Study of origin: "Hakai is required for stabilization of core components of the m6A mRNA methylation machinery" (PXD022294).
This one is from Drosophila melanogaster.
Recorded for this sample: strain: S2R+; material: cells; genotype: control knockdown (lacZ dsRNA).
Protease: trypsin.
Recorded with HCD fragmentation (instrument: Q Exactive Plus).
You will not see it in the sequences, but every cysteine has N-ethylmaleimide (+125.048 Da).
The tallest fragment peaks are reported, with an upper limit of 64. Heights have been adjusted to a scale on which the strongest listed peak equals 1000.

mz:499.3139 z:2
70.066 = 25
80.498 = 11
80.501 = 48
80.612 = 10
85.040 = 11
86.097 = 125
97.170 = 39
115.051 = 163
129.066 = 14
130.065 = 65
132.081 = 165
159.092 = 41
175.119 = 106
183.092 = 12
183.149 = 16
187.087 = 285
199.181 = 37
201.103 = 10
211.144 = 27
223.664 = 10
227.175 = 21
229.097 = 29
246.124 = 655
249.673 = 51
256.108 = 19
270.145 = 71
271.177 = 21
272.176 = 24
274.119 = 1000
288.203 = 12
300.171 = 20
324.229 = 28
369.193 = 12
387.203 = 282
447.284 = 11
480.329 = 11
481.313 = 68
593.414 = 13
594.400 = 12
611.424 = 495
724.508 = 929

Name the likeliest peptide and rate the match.
SWLLPLLR
Certainty: 99%

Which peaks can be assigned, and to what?
274.12  b2
724.51  y6
246.12  a2
611.42  y5
387.20  b3
86.10  imm(L/I)
175.12  y1
481.31  y4-17
249.67  y4^2
159.09  imm(W)
199.18  int(LL-28)
324.23  int(LLP)
211.14  int(LP)
70.07  imm(P)
272.18  int(WL-28)
271.18  y2-17
227.18  int(LL)
300.17  int(WL)
256.11  b2-18
183.15  int(LP-28)
288.20  y2
594.40  y5-17
369.19  b3-18
480.33  y4-18
447.28  y7-17^2

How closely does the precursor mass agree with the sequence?
Theory gives m/z 499.3133; the error is then +1.2 ppm.

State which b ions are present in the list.
b2 and b3.

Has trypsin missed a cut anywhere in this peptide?
None present.